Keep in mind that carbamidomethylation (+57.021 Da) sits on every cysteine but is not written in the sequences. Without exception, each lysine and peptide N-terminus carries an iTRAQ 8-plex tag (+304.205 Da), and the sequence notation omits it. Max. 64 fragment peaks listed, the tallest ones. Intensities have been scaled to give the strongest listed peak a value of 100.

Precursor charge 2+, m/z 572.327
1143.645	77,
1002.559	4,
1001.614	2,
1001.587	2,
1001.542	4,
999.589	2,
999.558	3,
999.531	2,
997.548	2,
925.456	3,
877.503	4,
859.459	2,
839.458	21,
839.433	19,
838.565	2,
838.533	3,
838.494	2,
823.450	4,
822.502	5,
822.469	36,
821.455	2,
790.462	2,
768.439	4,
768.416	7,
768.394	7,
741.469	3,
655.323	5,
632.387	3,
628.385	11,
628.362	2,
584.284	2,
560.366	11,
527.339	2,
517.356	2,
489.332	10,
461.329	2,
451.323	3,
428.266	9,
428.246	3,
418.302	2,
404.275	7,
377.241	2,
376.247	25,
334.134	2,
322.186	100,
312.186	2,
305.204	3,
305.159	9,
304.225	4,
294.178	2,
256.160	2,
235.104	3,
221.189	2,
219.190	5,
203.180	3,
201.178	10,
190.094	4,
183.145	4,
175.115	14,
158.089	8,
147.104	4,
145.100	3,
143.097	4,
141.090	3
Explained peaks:
y2-NH3	305.159
y2	322.186
b1	376.247
b2	489.332
b3	560.366
y4	584.284
y5	655.323
y6	768.394
b5	822.469
precursor	1143.645
Proposed sequence: AIAFDFR (95%)
Modifications: only the fixed ones | Elemental formula: C47[13C]7H82N13[15N]O13 | Calculated monoisotopic mass: 1142.6391 Da | Bond coverage: 4 of 6 | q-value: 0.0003 | Observed mass: 1142.639 Da | Residues whose order the peaks leave open: F4-D5, F6-R7

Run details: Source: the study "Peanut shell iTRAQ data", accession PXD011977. This one is from Arachis hypogaea. The sample: run type: fraction series; material: shell; extract: high-pH reversed-phase peptide fraction; itraq channels: mixed treatment conditions. Protein cleavage by trypsin. Source instrument: TripleTOF 5600.